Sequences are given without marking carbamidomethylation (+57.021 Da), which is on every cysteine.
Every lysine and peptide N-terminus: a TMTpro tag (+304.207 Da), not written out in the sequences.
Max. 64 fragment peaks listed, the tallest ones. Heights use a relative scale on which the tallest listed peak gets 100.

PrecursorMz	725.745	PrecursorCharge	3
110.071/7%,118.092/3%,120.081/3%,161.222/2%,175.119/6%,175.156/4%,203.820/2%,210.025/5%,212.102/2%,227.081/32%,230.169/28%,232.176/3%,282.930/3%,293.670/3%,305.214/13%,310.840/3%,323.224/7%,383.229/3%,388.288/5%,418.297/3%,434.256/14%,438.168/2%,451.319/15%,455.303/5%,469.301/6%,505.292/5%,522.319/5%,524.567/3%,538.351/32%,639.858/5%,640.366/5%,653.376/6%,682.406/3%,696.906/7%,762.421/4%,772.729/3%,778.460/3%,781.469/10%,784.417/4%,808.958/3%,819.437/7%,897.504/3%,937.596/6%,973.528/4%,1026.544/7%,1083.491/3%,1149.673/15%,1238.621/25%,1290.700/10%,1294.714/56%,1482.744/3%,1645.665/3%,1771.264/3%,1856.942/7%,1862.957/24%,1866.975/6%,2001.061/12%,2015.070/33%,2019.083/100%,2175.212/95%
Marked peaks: 305.214 [tag ion]; 434.256 [b1+]; 451.319 [y1+]; 469.301 [b3++]; 505.292 [b2+]; 538.351 [y2+]; 639.858 [b6++]; 653.376 [y3+]; 784.417 [y4+]; 819.437 [b9++]; 897.504 [y5+]; 937.596 [b3+]; 1026.544 [y6+]; 1149.673 [b5+]; 1238.621 [y8+]; 2175.212 [precursor+]
Proposed peptides:
1. EAKPDELMDSK	95%
Chemical formula: C76[13C]21H162N16[15N]6O30S
Monoisotopic mass: 2174.2075 Da
Share of listed intensity explained: 37%
Bonds covered: 9 of 10
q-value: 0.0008
Organism: Rattus norvegicus
Neutral mass: 2174.213 Da
Residues the ladder does not order: P4-D5

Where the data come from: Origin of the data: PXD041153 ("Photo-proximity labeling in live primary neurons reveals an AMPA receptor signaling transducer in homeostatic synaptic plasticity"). The sample derives from Rattus norvegicus. The proteins had been digested by trypsin. MS instrument: Orbitrap Exploris 480. The peak lists were processed by MaxQuant, which moves fragments of known charge to their 1+ m/z.